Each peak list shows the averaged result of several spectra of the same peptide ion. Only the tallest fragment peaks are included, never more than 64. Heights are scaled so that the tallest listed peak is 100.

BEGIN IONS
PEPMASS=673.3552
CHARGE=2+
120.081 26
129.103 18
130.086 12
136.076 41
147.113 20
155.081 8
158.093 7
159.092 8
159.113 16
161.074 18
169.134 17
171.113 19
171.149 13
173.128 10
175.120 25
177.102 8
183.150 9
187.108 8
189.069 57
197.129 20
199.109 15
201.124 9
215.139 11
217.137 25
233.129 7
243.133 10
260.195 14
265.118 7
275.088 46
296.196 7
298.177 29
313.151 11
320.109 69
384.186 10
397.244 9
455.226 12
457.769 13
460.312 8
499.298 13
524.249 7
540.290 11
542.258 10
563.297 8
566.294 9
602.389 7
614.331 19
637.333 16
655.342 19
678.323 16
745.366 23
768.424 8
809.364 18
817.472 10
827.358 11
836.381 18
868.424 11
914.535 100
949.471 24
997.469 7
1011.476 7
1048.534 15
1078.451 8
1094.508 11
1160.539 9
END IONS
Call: TPVVISNMDEIK (firm)
Modified residues: none | Chemical formula: C58H100N14O20S | Monoisotopic mass: 1344.6959 Da | Backbone bonds with an ion: 6 of 11 | Protein match: PTS system glucose-specific EIIA component (crr, P69783) | Protein positions: 137-148 | Taxon: Escherichia coli
Ion assignments: 147.113 = y1 | 260.195 = y2 | 836.381 = y7 | 949.471 = y8 | 1048.534 = y9 | 199.109 = b2 | 298.177 = b3 | 397.244 = b4 | 129.103 = y1-H2O | 130.086 = y1-NH3 | 171.113 = a2

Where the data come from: Organism(s): Escherichia coli. These are HCD spectra.